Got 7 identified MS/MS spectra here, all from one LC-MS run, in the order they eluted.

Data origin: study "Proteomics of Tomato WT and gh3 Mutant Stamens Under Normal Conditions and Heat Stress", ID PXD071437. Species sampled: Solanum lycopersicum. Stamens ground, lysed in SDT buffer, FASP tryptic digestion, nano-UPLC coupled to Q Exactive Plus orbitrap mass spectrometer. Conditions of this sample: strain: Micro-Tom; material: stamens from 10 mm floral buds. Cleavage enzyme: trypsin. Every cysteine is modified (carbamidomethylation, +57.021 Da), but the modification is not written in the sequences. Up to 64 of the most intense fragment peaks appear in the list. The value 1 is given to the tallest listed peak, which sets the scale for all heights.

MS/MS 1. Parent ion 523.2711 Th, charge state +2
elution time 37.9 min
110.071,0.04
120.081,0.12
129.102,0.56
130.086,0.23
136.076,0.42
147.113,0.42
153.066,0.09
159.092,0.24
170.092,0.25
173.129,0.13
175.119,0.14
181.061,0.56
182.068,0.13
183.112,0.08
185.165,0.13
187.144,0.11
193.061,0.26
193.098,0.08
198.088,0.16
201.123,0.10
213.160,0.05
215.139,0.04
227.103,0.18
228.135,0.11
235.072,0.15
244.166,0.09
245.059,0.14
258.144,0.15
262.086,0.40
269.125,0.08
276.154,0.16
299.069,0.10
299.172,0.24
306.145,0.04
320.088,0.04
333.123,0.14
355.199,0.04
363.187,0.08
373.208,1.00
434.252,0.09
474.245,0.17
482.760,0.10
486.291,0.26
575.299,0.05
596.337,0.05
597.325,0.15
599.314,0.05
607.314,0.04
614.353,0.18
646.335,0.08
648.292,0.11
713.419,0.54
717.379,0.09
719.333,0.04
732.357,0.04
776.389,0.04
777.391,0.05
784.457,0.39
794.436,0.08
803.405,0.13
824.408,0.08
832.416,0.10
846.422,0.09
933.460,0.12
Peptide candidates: {"NM[+15.9949]AVQLPEK": 0.99}
Formula: C44H76N12O15S
Cleavages seen: 7 of 8
Precursor neutral mass: 1044.528 Da
Marked peaks: 147.113: y1+, 276.154: y2+, 373.208: y3+, 486.291: y4+, 614.353: y5+, 713.419: y6+, 784.457: y7+, 262.086: b2+, 333.123: b3+, 129.102: y1-H2O+, 130.086: y1-NH3+, 258.144: y2-H2O+, 355.199: y3-H2O+, 596.337: y5-H2O+, 597.325: y5-NH3+, 198.088: b2-CH4SO+, 245.059: b2-NH3+, 269.125: b3-CH4SO+, 227.103: int PE, 228.135: int VQ, 299.172: int AVQ

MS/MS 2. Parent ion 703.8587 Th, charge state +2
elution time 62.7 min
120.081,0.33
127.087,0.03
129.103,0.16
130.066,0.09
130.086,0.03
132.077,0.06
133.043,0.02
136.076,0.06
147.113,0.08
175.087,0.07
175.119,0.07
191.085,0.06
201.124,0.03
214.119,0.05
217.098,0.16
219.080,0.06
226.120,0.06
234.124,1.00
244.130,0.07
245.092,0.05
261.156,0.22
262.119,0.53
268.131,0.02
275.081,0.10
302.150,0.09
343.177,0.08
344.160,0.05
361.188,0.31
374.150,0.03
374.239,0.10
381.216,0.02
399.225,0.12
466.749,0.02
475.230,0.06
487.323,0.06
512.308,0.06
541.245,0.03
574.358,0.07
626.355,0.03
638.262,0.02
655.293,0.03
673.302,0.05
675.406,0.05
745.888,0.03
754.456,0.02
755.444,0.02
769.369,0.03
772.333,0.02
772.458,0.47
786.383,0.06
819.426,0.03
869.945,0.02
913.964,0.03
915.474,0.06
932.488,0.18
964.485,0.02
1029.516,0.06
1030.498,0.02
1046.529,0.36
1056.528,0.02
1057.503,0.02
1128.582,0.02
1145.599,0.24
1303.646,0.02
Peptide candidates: {"NFVNCPTSLINK": 0.99}
Formula: C61H99N17O19S
Cleavages seen: 10 of 11
Taxon: Solanum lycopersicum
Precursor neutral mass: 1405.703 Da
Marked peaks: 147.113: y1+, 261.156: y2+, 374.239: y3+, 487.323: y4+, 574.358: y5+, 675.406: y6+, 772.458: y7+, 932.488: y8+, 466.749: y8++, 1046.529: y9+, 1145.599: y10+, 262.119: b2+, 361.188: b3+, 475.230: b4+, 129.103: y1-H2O+, 130.086: y1-NH3+, 244.130: y2-NH3+, 1128.582: y10-NH3+, 245.092: b2-NH3+, 343.177: b3-H2O+, 344.160: b3-NH3+, 234.124: a2+, 201.124: int SL, 214.119: int VN, 275.081: int NC, 374.150: int VNC, 399.225: int PTSL, 512.308: int PTSLI, 626.355: int PTSLIN, 120.081: imm(F), 133.043: imm(C(cam))

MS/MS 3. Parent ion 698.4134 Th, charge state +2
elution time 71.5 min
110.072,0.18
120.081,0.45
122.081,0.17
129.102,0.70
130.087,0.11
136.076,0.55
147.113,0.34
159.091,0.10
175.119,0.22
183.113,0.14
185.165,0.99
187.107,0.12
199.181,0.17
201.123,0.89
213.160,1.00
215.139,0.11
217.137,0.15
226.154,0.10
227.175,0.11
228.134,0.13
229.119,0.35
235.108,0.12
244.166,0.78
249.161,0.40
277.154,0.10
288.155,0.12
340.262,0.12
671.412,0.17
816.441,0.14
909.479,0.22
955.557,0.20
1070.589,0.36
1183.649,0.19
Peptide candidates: {"VLLDNGLTVQVPK": 0.99}
Formula: C63H110N16O19
Cleavages seen: 6 of 12
Taxon: Solanum lycopersicum
Precursor neutral mass: 1394.812 Da
Marked peaks: 147.113: y1+, 244.166: y2+, 671.412: y6+, 955.557: y9+, 1070.589: y10+, 213.160: b2+, 129.102: y1-H2O+, 130.087: y1-NH3+, 226.154: y2-H2O+, 185.165: a2+, 183.113: int TV-H2O, 199.181: int LL-CO, 201.123: int TV, 215.139: int LT, 227.175: int LL, 228.134: int VQ, 229.119: int LD

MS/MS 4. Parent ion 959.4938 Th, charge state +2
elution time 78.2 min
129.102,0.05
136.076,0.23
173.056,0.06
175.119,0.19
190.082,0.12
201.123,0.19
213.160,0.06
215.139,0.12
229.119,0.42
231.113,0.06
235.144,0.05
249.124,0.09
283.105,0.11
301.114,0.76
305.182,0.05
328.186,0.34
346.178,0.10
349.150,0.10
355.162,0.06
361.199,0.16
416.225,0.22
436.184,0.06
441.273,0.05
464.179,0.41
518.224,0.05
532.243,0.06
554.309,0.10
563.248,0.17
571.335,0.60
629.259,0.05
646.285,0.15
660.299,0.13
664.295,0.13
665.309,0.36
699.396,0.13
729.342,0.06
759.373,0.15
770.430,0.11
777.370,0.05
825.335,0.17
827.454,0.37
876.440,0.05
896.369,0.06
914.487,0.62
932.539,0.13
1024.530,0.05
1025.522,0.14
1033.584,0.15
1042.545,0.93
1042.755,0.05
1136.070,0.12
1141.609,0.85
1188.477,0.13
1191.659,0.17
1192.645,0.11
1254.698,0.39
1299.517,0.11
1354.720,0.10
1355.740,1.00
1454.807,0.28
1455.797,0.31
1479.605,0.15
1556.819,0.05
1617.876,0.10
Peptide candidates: {"DGQYVTLVQSGAQPIWR": 0.99}
Formula: C86H132N24O26
Cleavages seen: 14 of 16
Taxon: Solanum lycopersicum
Precursor neutral mass: 1916.973 Da
Marked peaks: 175.119: y1+, 361.199: y2+, 571.335: y4+, 699.396: y5+, 770.430: y6+, 827.454: y7+, 914.487: y8+, 1042.545: y9+, 1141.609: y10+, 1254.698: y11+, 1355.740: y12+, 1454.807: y13+, 1617.876: y14+, 173.056: b2+, 301.114: b3+, 464.179: b4+, 563.248: b5+, 664.295: b6+, 777.370: b7+, 876.440: b8+, 554.309: y4-NH3+, 1024.530: y9-H2O+, 1025.522: y9-NH3+, 283.105: b3-H2O+, 646.285: b6-H2O+, 759.373: b7-H2O+, 436.184: a4+, 201.123: int VT, 213.160: int LV, 215.139: int TL, 349.150: int GQY, 136.076: imm(Y)
Likely co-fragmented peptide: DLVLYQYEACPFCNK, charge 2, m/z 960.44; its peaks: 229.119: b2+, 328.186: b3+, 441.273: b4+, 665.309: y5+, 825.335: y6+, 1188.477: y9+, 1479.605: y11+

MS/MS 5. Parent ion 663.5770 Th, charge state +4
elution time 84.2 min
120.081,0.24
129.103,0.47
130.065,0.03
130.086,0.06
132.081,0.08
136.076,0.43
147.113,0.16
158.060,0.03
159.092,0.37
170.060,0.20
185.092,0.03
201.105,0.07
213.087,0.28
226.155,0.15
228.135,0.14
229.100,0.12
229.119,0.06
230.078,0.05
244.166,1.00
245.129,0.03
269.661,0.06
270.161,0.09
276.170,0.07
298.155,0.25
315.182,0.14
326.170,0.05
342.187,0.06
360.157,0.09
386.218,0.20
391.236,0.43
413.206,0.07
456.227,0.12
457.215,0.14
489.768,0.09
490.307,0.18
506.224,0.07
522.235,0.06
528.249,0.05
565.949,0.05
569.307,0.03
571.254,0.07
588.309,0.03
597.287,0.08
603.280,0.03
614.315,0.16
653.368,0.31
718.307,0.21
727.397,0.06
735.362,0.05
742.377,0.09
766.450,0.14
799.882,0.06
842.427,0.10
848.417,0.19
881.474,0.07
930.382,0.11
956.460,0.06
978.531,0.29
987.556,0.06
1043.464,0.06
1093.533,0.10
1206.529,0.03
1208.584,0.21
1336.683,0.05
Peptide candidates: {"WKAPMIDNPDFKDDPDLYVFPK": 0.99}
Formula: C125H179N27O35S
Cleavages seen: 18 of 21
Taxon: Solanum lycopersicum
Precursor neutral mass: 2650.279 Da
Marked peaks: 147.113: y1+, 244.166: y2+, 391.236: y3+, 490.307: y4+, 653.368: y5+, 766.450: y6+, 881.474: y7+, 978.531: y8+, 489.768: y8++, 1208.584: y10+, 1336.683: y11+, 742.377: y12++, 799.882: y13++, 848.417: y14++, 565.949: y14+++, 315.182: b2+, 386.218: b3+, 614.315: b5+, 727.397: b6+, 842.427: b7+, 956.460: b8+, 129.103: y1-H2O+, 130.086: y1-NH3+, 226.155: y2-H2O+, 298.155: b2-NH3+, 597.287: b5-NH3+, 413.206: b7-NH3++, 185.092: int PD-CO, 201.105: int PM-CO, 213.087: int PD, 229.100: int PM, 229.119: int ID, 230.078: int DN, 245.129: int FP, 276.170: int FK, 326.170: int PDL, 342.187: int PMI, 360.157: int MID, 457.215: int PMID, 506.224: int DFKD, 571.254: int PMIDN, 603.280: int PDFKD, 718.307: int PDFKDD, 120.081: imm(F), 136.076: imm(Y), 159.092: imm(W)

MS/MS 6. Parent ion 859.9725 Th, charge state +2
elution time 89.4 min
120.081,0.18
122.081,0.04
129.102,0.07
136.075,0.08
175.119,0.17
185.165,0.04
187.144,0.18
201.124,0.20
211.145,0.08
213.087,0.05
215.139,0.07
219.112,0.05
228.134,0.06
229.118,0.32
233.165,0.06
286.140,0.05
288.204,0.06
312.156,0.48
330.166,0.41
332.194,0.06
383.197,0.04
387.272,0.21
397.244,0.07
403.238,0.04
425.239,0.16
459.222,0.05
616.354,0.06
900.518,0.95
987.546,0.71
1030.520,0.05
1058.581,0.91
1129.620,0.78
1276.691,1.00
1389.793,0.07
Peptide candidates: {"VETIFAASPTSLDVLR": 0.99}
Formula: C77H127N19O25
Cleavages seen: 10 of 15
Taxon: Solanum lycopersicum
Precursor neutral mass: 1717.930 Da
Marked peaks: 175.119: y1+, 288.204: y2+, 387.272: y3+, 900.518: y8+, 987.546: y9+, 1058.581: y10+, 1129.620: y11+, 1276.691: y12+, 229.118: b2+, 330.166: b3+, 312.156: b3-H2O+, 425.239: b4-H2O+, 201.124: a2+, 187.144: int TI-CO, 215.139: int TI, 219.112: int FA, 286.140: int SPT, 332.194: int IFA, 120.081: imm(F)

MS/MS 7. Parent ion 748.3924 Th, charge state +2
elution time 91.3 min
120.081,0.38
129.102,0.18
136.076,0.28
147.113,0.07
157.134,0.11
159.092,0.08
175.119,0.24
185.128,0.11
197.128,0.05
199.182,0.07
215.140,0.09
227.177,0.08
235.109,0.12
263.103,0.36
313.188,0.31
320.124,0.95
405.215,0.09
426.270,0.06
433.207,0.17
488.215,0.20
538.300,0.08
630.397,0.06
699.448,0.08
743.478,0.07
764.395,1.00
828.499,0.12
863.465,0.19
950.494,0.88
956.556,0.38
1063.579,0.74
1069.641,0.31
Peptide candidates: {"DFGLISVPEISYR": 0.99}
Formula: C69H106N16O21
Cleavages seen: 8 of 12
Taxon: Solanum lycopersicum
Precursor neutral mass: 1494.770 Da
Marked peaks: 175.119: y1+, 538.300: y4+, 764.395: y6+, 863.465: y7+, 950.494: y8+, 1063.579: y9+, 263.103: b2+, 320.124: b3+, 433.207: b4+, 235.109: a2+, 405.215: a4+, 197.128: int VP, 199.182: int LI-CO, 227.177: int LI, 120.081: imm(F), 136.076: imm(Y)